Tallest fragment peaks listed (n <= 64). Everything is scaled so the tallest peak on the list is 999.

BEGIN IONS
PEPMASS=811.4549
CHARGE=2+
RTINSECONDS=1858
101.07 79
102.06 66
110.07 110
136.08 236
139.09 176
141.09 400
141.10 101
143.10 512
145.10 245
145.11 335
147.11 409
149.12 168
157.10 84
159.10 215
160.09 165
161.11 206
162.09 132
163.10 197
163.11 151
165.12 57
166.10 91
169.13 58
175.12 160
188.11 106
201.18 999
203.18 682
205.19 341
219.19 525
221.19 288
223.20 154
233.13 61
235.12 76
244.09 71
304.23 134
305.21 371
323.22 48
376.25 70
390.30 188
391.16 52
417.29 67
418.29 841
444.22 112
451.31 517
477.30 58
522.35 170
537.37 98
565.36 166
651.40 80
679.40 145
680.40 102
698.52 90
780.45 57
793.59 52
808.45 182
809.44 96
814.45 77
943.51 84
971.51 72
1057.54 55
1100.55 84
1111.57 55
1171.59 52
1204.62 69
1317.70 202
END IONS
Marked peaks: 451.31 y1 +K(+304.21) | 522.35 y2 +A | 651.40 y3 +Q(+0.98) | 814.45 y4 +Y | 943.51 y5 +E | 1057.54 y6 +N | 1204.62 y7 +F | 418.29 b1 +(+304.21)-L | 565.36 b2 +F | 679.40 b3 +N | 808.45 b4 +E | 971.51 b5 +Y | 1100.55 b6 +Q(+0.98) | 1171.59 b7 +A | 390.30 a1 | 537.37 a2 | 780.45 a4 | 391.16 internal-FNE | 102.06 imm. E | 136.08 imm. Y
Leading candidate: (+304.21)-LFNEYQ(+0.98)AK(+304.21)
Probability: 99%
Modified residues: an iTRAQ 8-plex tag on the N-terminus, deamidation on Q6 and an iTRAQ 8-plex tag on K8
Elemental formula: C61[13C]14H116N16[15N]2O21
Calculated monoisotopic mass: 1620.8973 Da
Error: -1.3 ppm
Explained intensity: 27%
Source protein: Transketolase (MAE_14970, B0JUD1)
Location: 318-325

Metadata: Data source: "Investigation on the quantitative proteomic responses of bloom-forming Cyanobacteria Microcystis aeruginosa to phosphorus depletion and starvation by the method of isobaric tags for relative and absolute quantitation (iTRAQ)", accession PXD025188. Sample species: Microcystis aeruginosa. The sample: strain: FACHB-905; material: cells; medium: BG-11 with varied phosphorus; time: 7 days; mixed conditions: phosphorus 5.4 mg/L (2 replicates), 0.054 mg/L (3 replicates), 0 mg/L (3 replicates); fraction: SCX fraction 8. The digestion used trypsin. For these measurements the instrument was Q Exactive HF and fragmentation was done by HCD.